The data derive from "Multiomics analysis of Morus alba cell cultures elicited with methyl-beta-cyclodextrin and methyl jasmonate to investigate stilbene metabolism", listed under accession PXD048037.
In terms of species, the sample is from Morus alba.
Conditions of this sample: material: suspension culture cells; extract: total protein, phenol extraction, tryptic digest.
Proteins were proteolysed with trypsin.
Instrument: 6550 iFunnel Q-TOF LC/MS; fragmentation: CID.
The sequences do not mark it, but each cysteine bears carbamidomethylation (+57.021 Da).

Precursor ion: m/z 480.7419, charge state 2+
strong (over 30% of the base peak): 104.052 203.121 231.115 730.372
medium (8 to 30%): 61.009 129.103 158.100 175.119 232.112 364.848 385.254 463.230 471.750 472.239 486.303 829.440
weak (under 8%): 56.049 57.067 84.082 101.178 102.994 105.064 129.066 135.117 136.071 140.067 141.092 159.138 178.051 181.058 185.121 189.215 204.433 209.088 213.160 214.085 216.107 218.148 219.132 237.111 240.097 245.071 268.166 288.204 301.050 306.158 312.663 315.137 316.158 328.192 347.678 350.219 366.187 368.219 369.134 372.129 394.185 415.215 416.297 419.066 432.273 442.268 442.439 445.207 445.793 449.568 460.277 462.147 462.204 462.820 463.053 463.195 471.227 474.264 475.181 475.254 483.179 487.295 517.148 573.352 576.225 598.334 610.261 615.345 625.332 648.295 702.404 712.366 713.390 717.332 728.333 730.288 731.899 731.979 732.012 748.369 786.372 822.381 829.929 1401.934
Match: MVDETPIR (0.90)
PTMs: none; Calculated mass: 959.4746 Da; Precursor error: -5.6 ppm; From protein: Xyloglucan endotransglucosylase/hydrolase (L484_018309, W9S2U9); Protein positions: 154-161; Measured neutral mass: 959.469 Da; Termini: one end was not made by the enzyme; Order not shown by the fragments: none
Identified fragments:
m/z 175.12: y_1
m/z 288.20: y_2
m/z 385.25: y_3
m/z 486.30: y_4
m/z 615.35: y_5
m/z 730.37: y_6
m/z 829.44: y_7
m/z 231.12: b_2
m/z 475.18: b_4
m/z 576.23: b_5
m/z 786.37: b_7
m/z 712.37: y_6-H2O
m/z 203.12: a_2
m/z 104.05: immonium M